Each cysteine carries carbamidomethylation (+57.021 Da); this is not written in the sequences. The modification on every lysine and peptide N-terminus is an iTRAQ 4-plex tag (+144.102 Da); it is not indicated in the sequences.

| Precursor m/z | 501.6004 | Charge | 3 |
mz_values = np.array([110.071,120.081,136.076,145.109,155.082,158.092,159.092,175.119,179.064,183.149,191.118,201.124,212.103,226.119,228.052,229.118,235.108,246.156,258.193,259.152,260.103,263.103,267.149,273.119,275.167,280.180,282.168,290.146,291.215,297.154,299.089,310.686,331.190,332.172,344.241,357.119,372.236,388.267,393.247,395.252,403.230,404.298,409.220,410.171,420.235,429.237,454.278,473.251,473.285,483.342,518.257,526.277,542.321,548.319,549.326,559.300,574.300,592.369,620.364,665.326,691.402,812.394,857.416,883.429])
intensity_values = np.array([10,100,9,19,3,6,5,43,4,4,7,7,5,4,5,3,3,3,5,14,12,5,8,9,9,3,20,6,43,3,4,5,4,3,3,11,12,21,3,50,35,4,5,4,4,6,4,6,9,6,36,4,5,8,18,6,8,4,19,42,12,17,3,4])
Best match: HIPGAAFFDIDR (99%)
Mods: only the fixed ones | Calculated mass: 1501.7799 Da | Intensity explained: 65% | Bonds covered: 10 of 11 | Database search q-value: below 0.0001 | Taxon: Mus musculus | Observed mass: 1501.779 Da
Peak labels:
175.119 → y1
290.146 → y2
403.230 → y3
518.257 → y4
665.326 → y5
812.394 → y6
883.429 → y7
282.168 → b1
395.252 → b2
549.326 → b4
275.167 → b4 2+
620.364 → b5
310.686 → b5 2+
691.402 → b6
158.092 → y1-NH3
273.119 → y2-NH3
592.369 → a5
155.082 → int(PG)
201.124 → int(DI-CO)
226.119 → int(PGA)
229.118 → int(DI)
235.108 → int(FD-CO)
263.103 → int(FD)
297.154 → int(PGAA)
410.171 → int(FFD)
110.071 → imm H
120.081 → imm F
145.109 → intact tag

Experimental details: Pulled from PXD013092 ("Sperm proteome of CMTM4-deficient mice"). Taxonomy: Mus musculus. Cleaved with trypsin. MS/MS acquired on Q Exactive.